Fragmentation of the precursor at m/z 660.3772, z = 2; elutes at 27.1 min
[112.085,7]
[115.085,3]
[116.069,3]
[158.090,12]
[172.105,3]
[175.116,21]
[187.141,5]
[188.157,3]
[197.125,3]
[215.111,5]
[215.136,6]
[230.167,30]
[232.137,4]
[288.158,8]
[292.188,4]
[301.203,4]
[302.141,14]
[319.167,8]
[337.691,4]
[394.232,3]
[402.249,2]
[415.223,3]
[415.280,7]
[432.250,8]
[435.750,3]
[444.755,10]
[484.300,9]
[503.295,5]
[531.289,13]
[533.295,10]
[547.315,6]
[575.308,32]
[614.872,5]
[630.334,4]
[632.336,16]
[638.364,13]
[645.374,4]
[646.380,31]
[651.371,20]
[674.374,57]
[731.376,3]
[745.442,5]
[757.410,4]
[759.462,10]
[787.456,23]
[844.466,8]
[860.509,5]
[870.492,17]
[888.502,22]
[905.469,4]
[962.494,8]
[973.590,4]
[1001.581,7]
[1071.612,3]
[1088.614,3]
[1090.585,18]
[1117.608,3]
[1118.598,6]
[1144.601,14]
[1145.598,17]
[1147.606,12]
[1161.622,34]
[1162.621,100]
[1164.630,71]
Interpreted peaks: {"y1": 175.116, "y2": 232.137, "y3": 319.167, "y4": 432.250, "y5": 533.295, "y6": 646.380, "y7": 745.442, "y8": 905.469, "y9": 962.494, "b2": 415.280, "b3": 575.308, "b4": 674.374, "b5": 787.456, "b5 2+": 394.232, "b6": 888.502, "b6 2+": 444.755, "b7": 1001.581, "b8": 1088.614, "y1-NH3": 158.090, "y2-NH3": 215.111, "y3-NH3": 302.141, "y4-NH3": 415.223, "b6-H2O": 870.492, "b6-H2O 2+": 435.750, "a3": 547.315, "a5": 759.462, "a6": 860.509, "a7": 973.590, "precursor-H2O 2+": 651.371, "int. IT-CO": 187.141, "int. IT-H2O": 197.125, "int. IT": 215.136, "Imm-R-NH3": 112.085, "intact tag": 230.167}
Putative IDs: {"(tmt)-KGC(cam)VITISGR": "70%", "K(tmt)GC(cam)VITISGR": "30%"}
Measured neutral mass: 1318.740 Da

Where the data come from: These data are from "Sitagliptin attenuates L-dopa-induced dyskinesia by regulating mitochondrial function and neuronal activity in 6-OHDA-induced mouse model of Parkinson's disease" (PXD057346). Species of origin: Mus musculus. Sample details: run type: fraction series; material: striatum; mixed conditions: vehicle + L-dopa and sitagliptin + L-dopa; fraction: fraction 01. enzyme=trypsin. How were the spectra acquired? On Orbitrap Exploris 240, using HCD.